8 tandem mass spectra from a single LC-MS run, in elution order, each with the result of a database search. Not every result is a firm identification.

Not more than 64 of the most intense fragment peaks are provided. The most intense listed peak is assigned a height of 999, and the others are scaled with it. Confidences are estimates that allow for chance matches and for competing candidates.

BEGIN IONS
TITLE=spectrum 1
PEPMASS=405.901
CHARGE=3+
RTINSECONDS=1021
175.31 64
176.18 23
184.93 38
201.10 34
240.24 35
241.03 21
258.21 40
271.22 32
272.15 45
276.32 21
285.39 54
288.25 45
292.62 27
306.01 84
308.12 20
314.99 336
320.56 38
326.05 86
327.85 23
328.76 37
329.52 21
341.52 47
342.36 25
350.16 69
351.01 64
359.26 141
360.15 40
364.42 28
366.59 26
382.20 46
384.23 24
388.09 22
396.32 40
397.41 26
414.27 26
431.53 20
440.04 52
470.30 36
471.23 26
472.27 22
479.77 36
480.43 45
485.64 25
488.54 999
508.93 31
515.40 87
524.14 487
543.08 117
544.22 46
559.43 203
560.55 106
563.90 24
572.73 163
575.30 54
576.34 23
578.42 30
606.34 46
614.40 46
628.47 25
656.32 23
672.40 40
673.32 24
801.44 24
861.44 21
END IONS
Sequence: RKEELAEALR with an M+1 precursor, 0.90
Calculated mass: 1213.6779 Da
Share of listed intensity explained: 41%
Precursor neutral mass: 1214.681 Da (M+1 peak)
Annotation: {"y1": 175.31, "b2": 285.39, "y2": 288.25, "y3": 359.26, "y3+i": 360.15, "b3": 414.27, "y4": 488.54, "a4": 515.40, "b4": 543.08, "b4+i": 544.22, "y5": 559.43, "y6": 672.40, "y7": 801.44}

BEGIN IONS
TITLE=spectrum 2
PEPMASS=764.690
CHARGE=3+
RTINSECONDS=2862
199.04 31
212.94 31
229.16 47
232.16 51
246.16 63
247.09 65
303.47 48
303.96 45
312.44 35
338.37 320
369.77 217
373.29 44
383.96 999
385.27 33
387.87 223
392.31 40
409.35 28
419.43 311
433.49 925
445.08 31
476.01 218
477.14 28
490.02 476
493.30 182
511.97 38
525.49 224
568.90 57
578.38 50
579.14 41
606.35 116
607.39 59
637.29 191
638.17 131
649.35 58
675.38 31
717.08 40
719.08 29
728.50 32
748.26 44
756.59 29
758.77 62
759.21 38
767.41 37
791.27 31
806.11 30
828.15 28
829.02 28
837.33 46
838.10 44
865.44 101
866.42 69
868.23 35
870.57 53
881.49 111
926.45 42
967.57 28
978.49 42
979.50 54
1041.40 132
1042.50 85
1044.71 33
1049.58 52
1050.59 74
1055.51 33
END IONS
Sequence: RQAHLC(+57.02)VLASN(+0.98)C(+57.02)DEPMYVK, 0.85; alternatively something unlisted, 0.15
Calculated mass: 2291.0497 Da
Share of listed intensity explained: 58%
Precursor neutral mass: 2291.048 Da
Annotation: {"y2-NH3": 229.16, "y2": 246.16, "b4²⁺": 247.09, "b6²⁺ or y6²⁺": 383.96, "y3": 409.35, "b7²⁺": 433.49, "b8²⁺": 490.02, "b4": 493.30, "b9²⁺": 525.49, "b10²⁺": 568.90, "b5": 606.35, "b5+i": 607.39, "y5": 637.29, "b7": 865.44, "b7+i": 866.42, "y7": 881.49, "b8": 978.49, "y8": 1041.40, "y8+i": 1042.50, "b9": 1049.58}

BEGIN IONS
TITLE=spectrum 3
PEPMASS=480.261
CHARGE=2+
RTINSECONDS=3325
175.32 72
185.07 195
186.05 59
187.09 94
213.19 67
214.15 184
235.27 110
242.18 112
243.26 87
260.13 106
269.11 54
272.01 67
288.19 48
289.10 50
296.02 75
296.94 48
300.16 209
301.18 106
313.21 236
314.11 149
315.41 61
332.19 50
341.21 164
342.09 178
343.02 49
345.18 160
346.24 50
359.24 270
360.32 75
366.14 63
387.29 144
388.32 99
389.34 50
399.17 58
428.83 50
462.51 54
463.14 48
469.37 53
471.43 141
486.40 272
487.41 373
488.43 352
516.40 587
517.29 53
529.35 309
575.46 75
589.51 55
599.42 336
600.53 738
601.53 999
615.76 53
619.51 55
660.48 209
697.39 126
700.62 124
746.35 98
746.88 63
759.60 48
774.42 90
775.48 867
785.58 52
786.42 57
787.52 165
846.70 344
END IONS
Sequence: ISASQIPSR(+0.98), 0.45; alternatively ISASQ(+0.98)IPSR, 0.15; alternatively something unlisted, 0.40
Too few site-determining ions to place the modification firmly.
Precursor neutral mass: 958.507 Da
Annotation under the best match: {"b4-H2O": 341.21, "y6²⁺": 345.18, "b4": 359.24, "b5-H2O": 469.37, "prec-H2O²⁺": 471.43, "b5": 487.41, "b6": 600.53, "y5": 601.53, "b7": 697.39, "y7": 759.60, "y8": 846.70}

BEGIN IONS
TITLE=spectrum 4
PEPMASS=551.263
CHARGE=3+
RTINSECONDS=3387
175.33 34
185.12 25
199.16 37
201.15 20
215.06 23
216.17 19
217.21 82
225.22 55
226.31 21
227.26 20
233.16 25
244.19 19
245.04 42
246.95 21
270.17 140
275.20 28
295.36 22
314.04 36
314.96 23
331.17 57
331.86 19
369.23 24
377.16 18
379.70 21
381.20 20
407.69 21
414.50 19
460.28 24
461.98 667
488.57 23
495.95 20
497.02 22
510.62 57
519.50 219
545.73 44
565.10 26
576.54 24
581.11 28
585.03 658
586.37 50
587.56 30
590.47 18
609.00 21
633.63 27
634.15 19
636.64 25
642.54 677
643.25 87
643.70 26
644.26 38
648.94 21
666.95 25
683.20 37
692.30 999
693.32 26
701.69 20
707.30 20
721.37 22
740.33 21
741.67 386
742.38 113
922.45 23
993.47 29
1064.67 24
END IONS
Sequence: GLVVDMN(+0.98)GFEEERR, 0.90
Calculated mass: 1650.7672 Da
Share of listed intensity explained: 71%
Precursor neutral mass: 1650.767 Da
Annotation: {"b3": 270.17, "y2": 331.17, "b4": 369.23, "y3": 460.28, "y7²⁺": 461.98, "y8²⁺": 519.50, "y9²⁺": 585.03, "y10²⁺": 642.54, "y11²⁺": 692.30, "y12²⁺": 741.67, "y7": 922.45}

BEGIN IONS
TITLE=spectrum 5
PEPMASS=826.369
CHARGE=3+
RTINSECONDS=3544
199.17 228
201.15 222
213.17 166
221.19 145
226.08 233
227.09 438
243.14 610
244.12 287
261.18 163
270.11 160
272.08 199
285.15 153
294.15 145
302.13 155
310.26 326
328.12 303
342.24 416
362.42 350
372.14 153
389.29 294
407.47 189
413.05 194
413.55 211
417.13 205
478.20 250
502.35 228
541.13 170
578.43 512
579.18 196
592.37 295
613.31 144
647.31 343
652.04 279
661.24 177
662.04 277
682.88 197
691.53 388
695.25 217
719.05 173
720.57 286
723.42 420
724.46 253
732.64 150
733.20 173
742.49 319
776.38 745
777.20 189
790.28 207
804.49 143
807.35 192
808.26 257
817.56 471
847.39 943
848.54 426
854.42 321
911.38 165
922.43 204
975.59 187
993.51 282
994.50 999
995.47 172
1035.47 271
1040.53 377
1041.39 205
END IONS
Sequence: RHLANMMGEDPETFAEEDIDR with an M+1 precursor, 0.99
Calculated mass: 2475.0795 Da
Share of listed intensity explained: 45%
Precursor neutral mass: 2476.085 Da (M+1 peak)
Annotation: {"b2": 294.15, "b6²⁺": 362.42, "b3-H2O": 389.29, "b10²⁺": 578.43, "b5": 592.37, "y5": 647.31, "y11²⁺": 661.24, "b12²⁺": 691.53, "y12²⁺": 719.05, "b6": 723.42, "b6+i": 724.46, "y6": 776.38, "y6+i": 777.20, "y7": 847.39, "y7+i": 848.54, "b7": 854.42, "b8": 911.38, "y8": 994.50, "y8+i": 995.47, "y18²⁺": 1035.47, "b9": 1040.53, "b9+i": 1041.39}

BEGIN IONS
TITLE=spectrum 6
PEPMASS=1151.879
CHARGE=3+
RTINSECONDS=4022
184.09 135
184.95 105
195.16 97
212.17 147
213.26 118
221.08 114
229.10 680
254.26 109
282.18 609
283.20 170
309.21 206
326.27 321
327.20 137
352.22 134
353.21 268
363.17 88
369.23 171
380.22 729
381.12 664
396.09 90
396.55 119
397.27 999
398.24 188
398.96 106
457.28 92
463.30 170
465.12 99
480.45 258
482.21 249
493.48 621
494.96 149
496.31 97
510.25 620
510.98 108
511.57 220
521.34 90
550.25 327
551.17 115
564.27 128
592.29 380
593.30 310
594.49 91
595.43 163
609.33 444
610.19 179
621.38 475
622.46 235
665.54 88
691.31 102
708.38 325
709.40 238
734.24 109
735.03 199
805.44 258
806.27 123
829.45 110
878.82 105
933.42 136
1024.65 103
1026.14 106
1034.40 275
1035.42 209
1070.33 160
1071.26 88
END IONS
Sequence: NNPAIVVIGNN(+0.98)GQINYDHQNDGATQALASC(+57.02)QR, 0.15; alternatively NNPAIVVIGNNGQINYDHQN(+0.98)DGATQALASC(+57.02)QR, 0.10; alternatively something unlisted, 0.75
Too few site-determining ions to place the modification firmly.
Precursor neutral mass: 3452.615 Da
Annotation under the best match: {"b2": 229.10, "b3": 326.27, "a4": 369.23, "b4": 397.27, "b4+i": 398.24, "y3": 463.30, "b5": 510.25, "y4": 550.25, "y4+i": 551.17, "b6-NH3": 592.29, "b6": 609.33, "b6+i": 610.19, "y5": 621.38, "y5+i": 622.46, "b7": 708.38, "y6": 734.24, "y7": 805.44, "y7+i": 806.27, "y8": 933.42, "y9": 1034.40, "y9+i": 1035.42}

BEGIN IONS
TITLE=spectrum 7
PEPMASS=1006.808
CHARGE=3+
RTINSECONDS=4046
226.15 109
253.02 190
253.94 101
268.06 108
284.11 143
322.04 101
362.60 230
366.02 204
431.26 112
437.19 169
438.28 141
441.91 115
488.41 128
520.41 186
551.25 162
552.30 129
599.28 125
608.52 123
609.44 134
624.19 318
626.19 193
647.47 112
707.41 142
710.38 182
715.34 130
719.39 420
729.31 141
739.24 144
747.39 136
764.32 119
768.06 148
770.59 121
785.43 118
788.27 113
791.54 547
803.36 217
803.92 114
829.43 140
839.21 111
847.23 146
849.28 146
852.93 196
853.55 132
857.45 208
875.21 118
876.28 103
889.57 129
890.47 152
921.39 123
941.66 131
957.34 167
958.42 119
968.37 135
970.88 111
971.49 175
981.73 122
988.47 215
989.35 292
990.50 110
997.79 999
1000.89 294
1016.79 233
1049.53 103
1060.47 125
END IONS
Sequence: DHLTAATHWASMDPAVVHPELN(+0.98)GAAYSR, 0.98
Calculated mass: 3017.4090 Da
Share of listed intensity explained: 28%
Precursor neutral mass: 3017.402 Da
Annotation: {"b2": 253.02, "b3": 366.02, "y6": 624.19, "b7": 710.38, "b13²⁺": 719.39, "y7": 739.24, "b14²⁺": 768.06, "y15²⁺": 791.54, "b15²⁺": 803.36, "b8": 847.23, "b16²⁺": 852.93, "b18²⁺": 970.88, "prec-H2O³⁺": 1000.89}

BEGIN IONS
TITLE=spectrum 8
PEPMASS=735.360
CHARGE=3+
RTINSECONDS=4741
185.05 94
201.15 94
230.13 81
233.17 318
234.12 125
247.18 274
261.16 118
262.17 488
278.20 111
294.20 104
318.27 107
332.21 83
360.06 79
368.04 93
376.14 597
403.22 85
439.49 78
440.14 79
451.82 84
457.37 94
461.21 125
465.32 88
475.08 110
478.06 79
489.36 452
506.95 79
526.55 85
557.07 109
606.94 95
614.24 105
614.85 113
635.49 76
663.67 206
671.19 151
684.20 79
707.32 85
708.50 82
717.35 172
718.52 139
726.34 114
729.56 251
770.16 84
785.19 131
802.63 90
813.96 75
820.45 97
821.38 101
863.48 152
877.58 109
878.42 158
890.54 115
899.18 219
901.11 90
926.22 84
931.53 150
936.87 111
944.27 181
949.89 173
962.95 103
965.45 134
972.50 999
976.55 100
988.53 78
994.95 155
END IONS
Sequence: FMTLVASQFASSYVFYWR with an M+1 precursor, 0.35; alternatively something unlisted, 0.65
Precursor neutral mass: 2203.058 Da (M+1 peak)
Annotation: {"b2-H2O": 261.16, "y4": 671.19, "b13²⁺": 717.35, "b8": 878.42, "y16²⁺": 962.95}

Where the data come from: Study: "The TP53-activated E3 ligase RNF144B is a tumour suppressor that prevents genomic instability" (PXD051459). Organism(s): Mus musculus. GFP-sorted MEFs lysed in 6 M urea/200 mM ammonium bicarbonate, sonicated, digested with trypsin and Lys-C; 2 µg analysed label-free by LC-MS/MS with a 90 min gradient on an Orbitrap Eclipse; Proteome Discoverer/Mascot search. Recorded for this sample: material: oncogene-expressing (E1A, HRas G12V) mouse embryonic fibroblasts; genotype: Rnf144b knockdown (shRNA); medium: DMEM with 10% FBS. Digestion enzyme: trypsin. Fragment spectra were generated by HCD and measured on Orbitrap Eclipse. Fragment masses are of low resolution, good to about 0.5 m/z.